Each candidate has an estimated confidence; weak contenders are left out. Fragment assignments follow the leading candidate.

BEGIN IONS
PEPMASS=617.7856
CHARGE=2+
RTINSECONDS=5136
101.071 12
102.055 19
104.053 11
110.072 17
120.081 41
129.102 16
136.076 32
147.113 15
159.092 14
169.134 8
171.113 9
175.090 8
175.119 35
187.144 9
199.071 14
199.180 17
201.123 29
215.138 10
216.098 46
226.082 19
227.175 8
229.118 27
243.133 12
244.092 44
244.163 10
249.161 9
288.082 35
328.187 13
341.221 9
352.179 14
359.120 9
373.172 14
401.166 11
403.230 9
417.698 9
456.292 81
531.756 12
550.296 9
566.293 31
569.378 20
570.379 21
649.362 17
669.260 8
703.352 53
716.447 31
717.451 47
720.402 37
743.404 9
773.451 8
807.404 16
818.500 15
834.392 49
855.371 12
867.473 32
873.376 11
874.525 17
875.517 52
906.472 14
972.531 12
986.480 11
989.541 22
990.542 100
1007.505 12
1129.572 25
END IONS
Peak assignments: y1 +R at 175.119, y3 +VE at 403.230, y4 +Y at 566.293, y5 +H at 703.352, y5²⁺ at 352.179, y6 +M at 834.392, y6²⁺ at 417.698, y8²⁺ +DI at 531.756, b3 +GDD at 288.082, b4 +I at 401.166, b6 +MH at 669.260, a4 at 373.172, E immonium at 102.055, M immonium at 104.053, H immonium at 110.072, Y immonium at 136.076
Top candidate: GDDIMHYVER
Chance of being right: 0.90
Modifications: none; Mass error: +9.6 ppm; Bonds covered: 7 of 9; Specificity: one end was not made by the enzyme

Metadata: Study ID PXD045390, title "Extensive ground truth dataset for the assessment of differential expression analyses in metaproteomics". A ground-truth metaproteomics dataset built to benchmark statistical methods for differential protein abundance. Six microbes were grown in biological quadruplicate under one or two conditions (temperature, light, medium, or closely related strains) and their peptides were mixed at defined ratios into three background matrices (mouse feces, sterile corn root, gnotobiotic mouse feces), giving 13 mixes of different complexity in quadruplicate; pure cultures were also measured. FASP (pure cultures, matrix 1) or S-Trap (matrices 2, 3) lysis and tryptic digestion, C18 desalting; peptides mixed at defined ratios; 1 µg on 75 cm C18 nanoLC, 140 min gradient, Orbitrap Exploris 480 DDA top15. The protease used was trypsin. Spectra were acquired by HCD fragmentation; the instrument was Orbitrap Exploris 480.